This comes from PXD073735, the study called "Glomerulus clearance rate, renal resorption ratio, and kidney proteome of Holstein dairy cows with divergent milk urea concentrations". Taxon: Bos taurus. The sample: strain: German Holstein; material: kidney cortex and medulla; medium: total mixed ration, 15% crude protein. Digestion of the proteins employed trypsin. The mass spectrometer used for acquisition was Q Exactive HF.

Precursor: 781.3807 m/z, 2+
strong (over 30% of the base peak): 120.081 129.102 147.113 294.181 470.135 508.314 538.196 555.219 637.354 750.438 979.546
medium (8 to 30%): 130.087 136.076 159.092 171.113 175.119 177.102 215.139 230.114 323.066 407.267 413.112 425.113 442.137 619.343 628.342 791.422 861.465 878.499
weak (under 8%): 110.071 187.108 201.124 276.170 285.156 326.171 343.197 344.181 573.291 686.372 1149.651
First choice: FC(triox)NGLTQIETLFK (highly likely, 85%) / other (less likely, 15%)
Formula: C69H108N16O23S
Calculated monoisotopic mass: 1560.7494 Da
Mass error: -1.6 ppm
Cleavages seen: 10 of 12
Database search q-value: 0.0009
From protein: Creatine kinase B-type (CKB, Q5EA61)
Location: 253-265
Organism: Bos taurus
Measured neutral mass: 1560.747 Da
Order not fixed by the main ion series: F1-N3
Peaks accounted for: 120.081 is imm F; 129.102 is y1-H2O; 130.087 is y1-NH3; 147.113 is y1; 171.113 is internal GL; 215.139 is internal LT; 230.114 is internal TQ; 276.170 is y2-H2O; 285.156 is internal NGL; 294.181 is y2; 323.066 is internal C(triox)NG; 326.171 is internal IET-H2O; 343.197 is internal LTQ; 344.181 is internal IET; 407.267 is y3; 413.112 is b3; 442.137 is a4; 470.135 is b4; 508.314 is y4; 619.343 is y5-H2O; 637.354 is y5; 750.438 is y6; 861.465 is y7-NH3; 878.499 is y7; 979.546 is y8; 1149.651 is y10